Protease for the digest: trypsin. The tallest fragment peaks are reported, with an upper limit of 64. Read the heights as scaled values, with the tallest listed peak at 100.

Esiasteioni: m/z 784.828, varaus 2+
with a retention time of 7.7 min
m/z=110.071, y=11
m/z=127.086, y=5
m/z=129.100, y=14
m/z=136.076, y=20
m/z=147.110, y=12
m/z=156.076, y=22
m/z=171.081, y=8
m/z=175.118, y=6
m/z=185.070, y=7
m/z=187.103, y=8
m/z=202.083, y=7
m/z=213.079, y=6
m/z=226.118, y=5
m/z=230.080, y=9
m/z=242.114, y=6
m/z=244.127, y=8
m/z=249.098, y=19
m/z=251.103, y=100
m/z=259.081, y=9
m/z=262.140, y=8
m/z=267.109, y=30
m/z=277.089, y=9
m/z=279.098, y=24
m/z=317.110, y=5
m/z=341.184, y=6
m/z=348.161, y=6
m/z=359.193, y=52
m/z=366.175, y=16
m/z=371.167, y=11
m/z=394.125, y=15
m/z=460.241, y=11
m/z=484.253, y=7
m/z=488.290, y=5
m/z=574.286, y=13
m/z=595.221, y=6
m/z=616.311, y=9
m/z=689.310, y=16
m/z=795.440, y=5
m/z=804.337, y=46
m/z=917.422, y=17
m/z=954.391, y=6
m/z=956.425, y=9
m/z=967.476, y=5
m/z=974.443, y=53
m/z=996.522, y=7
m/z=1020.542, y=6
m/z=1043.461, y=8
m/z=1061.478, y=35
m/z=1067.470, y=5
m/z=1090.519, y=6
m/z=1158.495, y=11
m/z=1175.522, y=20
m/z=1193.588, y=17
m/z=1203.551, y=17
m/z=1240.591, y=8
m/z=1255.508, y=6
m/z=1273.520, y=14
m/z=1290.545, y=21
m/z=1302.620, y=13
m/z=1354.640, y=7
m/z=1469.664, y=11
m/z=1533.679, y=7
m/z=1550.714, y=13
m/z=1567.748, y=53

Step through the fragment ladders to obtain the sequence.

Precursor at m/z 784.828 and 2+, hence neutral mass 1567.641 Da.

Starting from water plus a proton (19.018), the y series reads from the C-terminus:
y2 262.140: +243.122 = perhaps D + K, or R + S (order unknown)
y3 359.193: +97.053 = P
y4 460.241: +101.048 = T
y5 574.286: +114.045 = N
y6 689.310: +115.024 = D
y7 804.337: +115.027 = D
y8 917.422: +113.085 = L/I
y9 974.443: +57.021 = G
y10 1061.478: +87.035 = S
y11 1175.522: +114.044 = N
y12 1290.545: +115.023 = D
Delta mass, final y ion to intact peptide (MH+): 278.10 = perhaps D + Y, or F + M (order unknown)

Beginning at a proton (1.007), read the b ions from the N-terminus:
b2 279.098: +278.091 = perhaps D + Y, or F + M, or M + M(+15.99) (order unknown)
b3 394.125: +115.027 = D

What the steps support is [278.091 Da]DNSGLDDNTP[243.122 Da]; they leave the rest open. Each L may be isoleucine.

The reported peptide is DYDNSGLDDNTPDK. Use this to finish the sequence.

DY accounts for the 278.091 gap (calc. 278.090).
DK accounts for the 243.122 gap (calc. 243.122).
Its calculated mass is 1567.627 Da, and the precursor gives 1567.641.

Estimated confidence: highly likely, 90%
Explained peaks: 262.140 (y2); 359.193 (y3); 460.241 (y4); 574.286 (y5); 689.310 (y6); 804.337 (y7); 917.422 (y8); 974.443 (y9); 1061.478 (y10); 1175.522 (y11); 1290.545 (y12); 279.098 (b2); 394.125 (b3); 244.127 (y2-H2O); 341.184 (y3-H2O); 956.425 (y9-H2O); 1043.461 (y10-H2O); 1158.495 (y11-NH3); 1273.520 (y12-NH3); 251.103 (a2); 202.083 (internal NS); 317.110 (internal DNS); 136.076 (Y immonium)